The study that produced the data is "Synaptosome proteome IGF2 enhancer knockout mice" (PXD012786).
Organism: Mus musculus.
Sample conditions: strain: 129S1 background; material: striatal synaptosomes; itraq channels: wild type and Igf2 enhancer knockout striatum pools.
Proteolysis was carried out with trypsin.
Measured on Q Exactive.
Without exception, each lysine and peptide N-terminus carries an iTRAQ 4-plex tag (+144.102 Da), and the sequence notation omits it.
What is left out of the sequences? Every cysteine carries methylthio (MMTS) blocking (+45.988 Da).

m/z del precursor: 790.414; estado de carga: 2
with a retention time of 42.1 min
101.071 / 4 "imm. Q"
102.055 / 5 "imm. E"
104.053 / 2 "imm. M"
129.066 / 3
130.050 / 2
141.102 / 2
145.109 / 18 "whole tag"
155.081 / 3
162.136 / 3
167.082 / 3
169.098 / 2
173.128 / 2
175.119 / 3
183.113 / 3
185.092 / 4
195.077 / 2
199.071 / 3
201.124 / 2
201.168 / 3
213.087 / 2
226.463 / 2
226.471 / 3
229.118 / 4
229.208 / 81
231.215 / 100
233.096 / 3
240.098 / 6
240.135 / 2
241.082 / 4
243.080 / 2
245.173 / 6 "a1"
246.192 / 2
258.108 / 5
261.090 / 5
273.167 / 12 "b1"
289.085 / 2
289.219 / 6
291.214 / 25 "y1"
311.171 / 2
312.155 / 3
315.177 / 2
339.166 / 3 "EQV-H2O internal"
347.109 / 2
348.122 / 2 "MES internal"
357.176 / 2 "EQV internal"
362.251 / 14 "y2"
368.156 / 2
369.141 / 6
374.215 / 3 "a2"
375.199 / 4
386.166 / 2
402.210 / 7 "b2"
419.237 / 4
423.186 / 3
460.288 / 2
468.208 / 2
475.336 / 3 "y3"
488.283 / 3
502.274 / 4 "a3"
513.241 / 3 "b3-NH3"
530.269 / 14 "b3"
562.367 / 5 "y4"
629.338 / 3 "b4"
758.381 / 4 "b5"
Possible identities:
1. QEQVEMESLAK: 99%
Matched intensity: 31%
Backbone bonds with an ion: 9 of 10
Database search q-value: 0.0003
Source protein: MICOS complex subunit Mic60 (Immt, Q8CAQ8)
Measured neutral mass: 1578.813 Da
Order not fixed by the main ion series: M6-E7